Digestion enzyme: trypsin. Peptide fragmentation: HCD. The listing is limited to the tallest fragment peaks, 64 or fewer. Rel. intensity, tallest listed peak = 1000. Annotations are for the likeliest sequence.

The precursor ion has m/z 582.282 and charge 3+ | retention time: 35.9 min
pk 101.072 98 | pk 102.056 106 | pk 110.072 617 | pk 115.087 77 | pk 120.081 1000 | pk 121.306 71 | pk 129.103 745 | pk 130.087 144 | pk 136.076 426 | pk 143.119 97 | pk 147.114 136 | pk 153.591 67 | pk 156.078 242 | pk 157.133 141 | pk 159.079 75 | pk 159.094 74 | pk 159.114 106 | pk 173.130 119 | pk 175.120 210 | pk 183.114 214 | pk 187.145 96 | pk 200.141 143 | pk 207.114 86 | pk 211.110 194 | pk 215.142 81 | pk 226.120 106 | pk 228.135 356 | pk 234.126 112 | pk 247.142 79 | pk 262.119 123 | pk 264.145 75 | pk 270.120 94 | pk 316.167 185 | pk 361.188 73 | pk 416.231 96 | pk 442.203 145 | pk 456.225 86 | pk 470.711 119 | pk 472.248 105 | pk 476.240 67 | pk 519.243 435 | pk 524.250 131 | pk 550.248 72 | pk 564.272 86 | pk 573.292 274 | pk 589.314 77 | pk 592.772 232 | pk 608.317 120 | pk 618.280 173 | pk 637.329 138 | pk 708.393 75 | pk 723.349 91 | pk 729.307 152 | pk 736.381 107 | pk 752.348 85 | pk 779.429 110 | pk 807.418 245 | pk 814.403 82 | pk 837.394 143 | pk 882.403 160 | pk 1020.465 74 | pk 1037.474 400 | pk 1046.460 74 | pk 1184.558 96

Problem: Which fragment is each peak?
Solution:
imm(Q): 101.07
imm(H): 110.07
imm(F): 120.08
y1: 156.08
a2: 200.14
b2-NH3: 211.11
b2: 228.14
int NF-CO: 234.13
int NF: 262.12
y2: 270.12
y8++: 442.20
y9++: 470.71
y10++: 519.24
y11++: 592.77
y6: 618.28
y7-NH3: 729.31
y10-NH3: 1020.47
y10: 1037.47
y11: 1184.56

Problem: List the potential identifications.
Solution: INFSVFPGHQGGPHNH (prob. 0.99)

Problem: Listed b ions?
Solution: b2.